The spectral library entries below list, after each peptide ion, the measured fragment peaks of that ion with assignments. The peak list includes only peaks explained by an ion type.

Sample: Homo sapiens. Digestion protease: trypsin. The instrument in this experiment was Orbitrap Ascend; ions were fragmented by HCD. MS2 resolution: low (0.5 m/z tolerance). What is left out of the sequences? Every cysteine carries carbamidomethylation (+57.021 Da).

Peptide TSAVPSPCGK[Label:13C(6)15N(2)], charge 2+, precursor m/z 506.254
137.06 3207 y1-H2O
155.12 2008 y1
161.09 1414 a2
171.04 3812 b2-H2O
212.16 3262 y2
242.09 6107 b3-H2O
260.04 2390 b3
331.21 1422 a4
359.20 1518 b4
469.32 5400 y4
470.27 1222 y4 M+1
497.28 2601 parent-H2O^2+
556.22 1488 y5
653.37 10000 y6
P(correct): 99%

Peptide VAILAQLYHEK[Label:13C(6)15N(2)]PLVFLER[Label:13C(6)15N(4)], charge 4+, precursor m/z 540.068
171.11 1818 b2
185.08 3267 y1
199.16 3345 b4^2+
427.18 1920 y3
442.30 1947 y7^2+
574.31 3306 y4
625.41 3206 y15^3+
643.63 2354 y10^2+
673.43 2620 y5
674.45 1443 y5 M+1
724.77 3750 y11^2+
781.68 3110 y12^2+
845.52 2478 y13^2+
880.99 10000 y14^2+
883.65 6265 y7
937.67 7432 y15^2+
1019.72 2025 y8
1148.62 2081 y9
P(correct): 99%

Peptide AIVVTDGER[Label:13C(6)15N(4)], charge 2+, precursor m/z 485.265
157.12 7256 a2
185.08 4810 y1 or b2
284.14 2157 b3
353.11 576 y3-H2O
371.16 4072 y3
468.15 1147 y4-H2O
476.32 1331 parent-H2O^2+
569.31 709 y5-H2O
587.31 7197 y5
668.44 939 y6-H2O
686.42 7837 y6
785.51 10000 y7
P(correct): 99%

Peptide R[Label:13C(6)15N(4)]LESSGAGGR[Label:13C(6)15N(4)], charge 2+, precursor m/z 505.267
242.17 2260 y2
299.10 8585 y3
301.04 10000 y7^2+
409.20 1276 b3
601.21 1595 y7
P(correct): 95%

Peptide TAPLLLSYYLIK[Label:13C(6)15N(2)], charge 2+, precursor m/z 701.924
381.35 1764 y3
615.91 4314 y10^2+
707.51 1703 y5
794.50 7046 y6
907.67 5884 y7
1020.70 10000 y8
1133.78 2830 y9
1230.88 1766 y10
P(correct): 99%